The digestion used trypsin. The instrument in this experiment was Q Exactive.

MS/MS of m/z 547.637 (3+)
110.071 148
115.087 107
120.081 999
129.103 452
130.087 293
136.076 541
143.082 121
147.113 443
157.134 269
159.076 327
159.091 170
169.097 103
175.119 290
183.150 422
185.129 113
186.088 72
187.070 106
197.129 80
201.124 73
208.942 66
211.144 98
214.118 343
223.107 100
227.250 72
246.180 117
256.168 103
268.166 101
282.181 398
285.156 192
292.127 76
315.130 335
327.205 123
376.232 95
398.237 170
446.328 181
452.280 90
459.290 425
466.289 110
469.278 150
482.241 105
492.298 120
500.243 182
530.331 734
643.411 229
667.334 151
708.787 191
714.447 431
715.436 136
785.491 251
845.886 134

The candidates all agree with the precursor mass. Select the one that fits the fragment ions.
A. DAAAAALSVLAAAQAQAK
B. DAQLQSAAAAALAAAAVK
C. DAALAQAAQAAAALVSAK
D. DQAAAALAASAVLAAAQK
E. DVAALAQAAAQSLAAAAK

B fits best.

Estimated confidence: near certain, 99%
Peak identities: 129.103 y1-H2O | 130.087 y1-NH3 | 147.113 y1 | 159.076 a2 | 187.070 b2 | 214.118 internal-AAA | 246.180 y2 | 285.156 internal-AAAA | 315.130 b3 | 459.290 y5 | 530.331 y6 | 643.411 y7 | 714.447 y8 | 785.491 y9